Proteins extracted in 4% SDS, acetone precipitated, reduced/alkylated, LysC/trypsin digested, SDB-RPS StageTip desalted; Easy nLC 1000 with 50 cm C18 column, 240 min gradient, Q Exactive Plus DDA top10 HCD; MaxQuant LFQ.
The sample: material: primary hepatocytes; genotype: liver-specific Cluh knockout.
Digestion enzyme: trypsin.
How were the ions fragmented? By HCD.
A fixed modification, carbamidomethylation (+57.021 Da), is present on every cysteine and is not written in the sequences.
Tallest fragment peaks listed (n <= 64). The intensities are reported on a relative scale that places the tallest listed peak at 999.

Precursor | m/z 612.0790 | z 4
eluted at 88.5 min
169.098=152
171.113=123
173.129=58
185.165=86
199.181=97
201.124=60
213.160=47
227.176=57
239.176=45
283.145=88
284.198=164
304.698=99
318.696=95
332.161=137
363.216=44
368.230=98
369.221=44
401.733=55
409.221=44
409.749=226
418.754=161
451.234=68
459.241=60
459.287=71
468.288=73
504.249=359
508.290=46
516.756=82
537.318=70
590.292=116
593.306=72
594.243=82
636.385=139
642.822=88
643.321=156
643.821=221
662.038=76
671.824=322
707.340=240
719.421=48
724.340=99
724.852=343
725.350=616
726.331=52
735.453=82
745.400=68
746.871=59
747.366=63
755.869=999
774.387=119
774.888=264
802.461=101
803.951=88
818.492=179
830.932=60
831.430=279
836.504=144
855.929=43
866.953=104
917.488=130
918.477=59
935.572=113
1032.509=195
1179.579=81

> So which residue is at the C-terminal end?
It is lysine (K).

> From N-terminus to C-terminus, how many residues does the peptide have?
22 residues.

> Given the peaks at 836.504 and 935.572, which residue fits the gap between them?
The residue mass of valine (V) is 99.068, which matches the gap of 99.068.

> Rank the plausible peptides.
KVTHAVVTVPAYFN(+0.98)DAQRQATK (0.99)

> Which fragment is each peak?
802.461	y7
401.733	y7 2+
917.488	y8
459.241	y8 2+
1032.509	y9
516.756	y9 2+
1179.579	y10
590.292	y10 2+
671.824	y11 2+
707.340	y12 2+
755.869	y13 2+
504.249	y13 3+
855.929	y15 2+
537.318	b5
636.385	b6
318.696	b6 2+
735.453	b7
368.230	b7 2+
836.504	b8
418.754	b8 2+
935.572	b9
468.288	b9 2+
746.871	y13-H2O 2+
818.492	b8-H2O
409.749	b8-H2O 2+
459.287	b9-H2O 2+
169.098	PA internal
171.113	AV internal
173.129	VT-CO internal
201.124	VT internal
332.161	PAY internal
409.221	VTHA internal

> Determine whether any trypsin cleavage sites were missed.
2 missed: after K1 and R18.

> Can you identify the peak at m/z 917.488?
The peak at m/z 917.488 belongs to y8, i.e. the last 8 residues (DAQRQATK), charge 1+.